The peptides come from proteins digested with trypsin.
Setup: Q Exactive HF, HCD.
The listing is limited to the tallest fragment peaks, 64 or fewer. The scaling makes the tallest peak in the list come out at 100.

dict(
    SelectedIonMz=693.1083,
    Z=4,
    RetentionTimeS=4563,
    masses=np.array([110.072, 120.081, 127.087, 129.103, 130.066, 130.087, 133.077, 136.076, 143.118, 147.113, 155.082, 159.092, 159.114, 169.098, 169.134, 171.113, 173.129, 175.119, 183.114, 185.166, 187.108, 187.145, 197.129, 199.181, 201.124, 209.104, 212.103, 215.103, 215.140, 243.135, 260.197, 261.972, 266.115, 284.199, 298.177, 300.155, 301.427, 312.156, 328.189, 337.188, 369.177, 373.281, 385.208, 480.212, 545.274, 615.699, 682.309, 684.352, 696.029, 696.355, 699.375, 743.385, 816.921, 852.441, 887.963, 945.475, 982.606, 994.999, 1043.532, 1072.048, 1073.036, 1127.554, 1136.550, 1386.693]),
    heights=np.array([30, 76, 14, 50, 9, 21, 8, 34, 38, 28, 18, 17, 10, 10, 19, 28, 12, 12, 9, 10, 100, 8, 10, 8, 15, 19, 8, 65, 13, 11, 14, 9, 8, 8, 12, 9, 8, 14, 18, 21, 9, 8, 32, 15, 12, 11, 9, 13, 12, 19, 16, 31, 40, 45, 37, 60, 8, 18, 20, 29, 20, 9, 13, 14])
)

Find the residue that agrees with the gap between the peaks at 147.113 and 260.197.
Here the gap is 113.084, a match for leucine or isoleucine (L/I) with its residue mass of 113.084.

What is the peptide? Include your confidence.
1) DVLGIEGPVDAAFVC[+57.0215]EDHHVVHIIK (prob. 0.99)

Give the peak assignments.
147.113: y1+
260.197: y2+
373.281: y3+
187.145: y3++
982.606: y8+
1386.693: y11+
743.385: y12++
816.921: y13++
852.441: y14++
887.963: y15++
945.475: y16++
994.999: y17++
1043.532: y18++
696.029: y18+++
1072.048: y19++
1136.550: y20++
215.103: b2+
328.189: b3+
385.208: b4+
684.352: b7+
129.103: y1-H2O+
130.087: y1-NH3+
1127.554: y20-H2O++
187.108: a2+
127.087: internal GP-CO
143.118: internal LG-CO
155.082: internal GP
169.134: internal PV-CO
171.113: internal LG
197.129: internal PV
215.140: internal IE-CO
243.135: internal IE
284.199: internal LGI
300.155: internal GIE
312.156: internal PVD
369.177: internal GPVD
110.072: H immonium
120.081: F immonium

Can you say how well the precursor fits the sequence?
The calculated m/z is 693.1062, so the error is +3.1 ppm.

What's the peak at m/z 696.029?
m/z 696.029: y18+++, the last 18 residues (PVDAAFVCEDHHVVHIIK), charge 3+.

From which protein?
Hemopexin (hpx, Q6PHG2), residues 347 to 371.

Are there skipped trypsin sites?
The peptide contains none.